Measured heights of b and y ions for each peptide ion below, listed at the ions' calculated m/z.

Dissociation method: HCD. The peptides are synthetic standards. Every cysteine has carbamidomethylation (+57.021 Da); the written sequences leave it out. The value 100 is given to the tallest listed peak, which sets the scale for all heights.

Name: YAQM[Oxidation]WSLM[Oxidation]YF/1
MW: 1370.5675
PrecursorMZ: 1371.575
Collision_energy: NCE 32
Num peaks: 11
235.108 16 b2
329.150 18 y2
363.166 100 b3
476.185 24 y3
510.202 89 b4
589.269 9 y4
696.281 20 b5
783.313 17 b6
862.380 8 y6
896.397 10 b7
1043.432 7 b8

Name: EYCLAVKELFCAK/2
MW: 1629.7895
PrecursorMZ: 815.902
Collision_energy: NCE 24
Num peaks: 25
147.113 19 y1
218.150 15 y2
293.113 12 b2
378.181 33 y3
453.144 42 b3
525.249 30 y4
566.228 17 b4
589.834 11 y10^2
637.265 41 b5
638.333 19 y5
669.849 100 y11^2
707.331 8 b11^2
736.333 32 b6
751.381 42 y12^2
767.376 37 y6
895.471 77 y7
993.471 20 b8
994.539 68 y8
1065.576 65 y9
1106.555 13 b9
1178.660 19 y10
1253.623 20 b10
1338.691 15 y11
1413.654 9 b11
1484.691 8 b12

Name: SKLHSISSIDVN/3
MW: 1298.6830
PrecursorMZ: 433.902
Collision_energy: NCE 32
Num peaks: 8
133.061 100 y1
216.134 9 b2
466.277 15 b4
477.274 13 b9^2
534.788 16 b10^2
666.393 10 b6
840.457 19 b8
1068.568 17 b10

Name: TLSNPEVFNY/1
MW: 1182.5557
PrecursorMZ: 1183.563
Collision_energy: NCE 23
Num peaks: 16
215.139 1 b2
296.124 1 y2
302.171 1 b3
416.214 7 b4
443.193 2 y3
513.267 2 b5
542.261 3 y4
642.309 24 b6
671.304 1 y5
741.378 76 b7
768.356 100 y6
882.399 13 y7
888.446 37 b8
969.431 10 y8
1002.489 24 b9
1082.515 1 y9

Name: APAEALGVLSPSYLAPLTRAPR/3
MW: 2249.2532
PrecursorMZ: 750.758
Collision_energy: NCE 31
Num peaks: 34
169.097 17 b2
175.119 1 y1
240.134 8 b3
272.172 1 y2
343.209 1 y3
369.177 26 b4
405.751 1 y7^2
440.214 11 b5
441.269 1 y8^2
497.811 1 y9^2
553.298 7 b6
579.343 1 y10^2
600.358 1 y5
610.320 3 b7
622.859 1 y11^2
671.385 11 y12^2
709.388 3 b8
714.902 23 y13^2
771.444 41 y14^2
810.494 1 y7
820.978 18 y15^2
822.472 1 b9
849.489 100 y16^2
881.532 1 y8
906.031 43 y17^2
909.504 1 b10
941.549 33 y18^2
994.616 1 y9
1006.070 16 y19^2
1006.557 19 b11
1041.589 19 y20^2
1090.115 1 y21^2
1341.764 1 y12
1428.796 1 y13

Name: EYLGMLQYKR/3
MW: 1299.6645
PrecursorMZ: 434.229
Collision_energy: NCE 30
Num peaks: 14
175.119 19 y1
293.113 5 b2
297.672 5 y4^2
303.214 9 y2
354.214 39 y5^2
419.734 19 y6^2
448.245 100 y7^2
466.277 39 y3
504.787 26 y8^2
586.318 2 y9^2
594.336 54 y4
707.420 46 y5
838.460 5 y6
895.482 13 y7

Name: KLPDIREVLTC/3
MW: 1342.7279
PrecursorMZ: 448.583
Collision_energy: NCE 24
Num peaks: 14
179.048 100 y1
242.186 13 b2
280.096 37 y2
362.229 1 b6^2
393.180 2 y3
426.751 2 b7^2
445.742 1 y7^2
454.266 13 b4
476.285 20 b8^2
532.827 59 b9^2
551.782 1 y9^2
583.351 63 b10^2
951.562 1 b8
1064.646 1 b9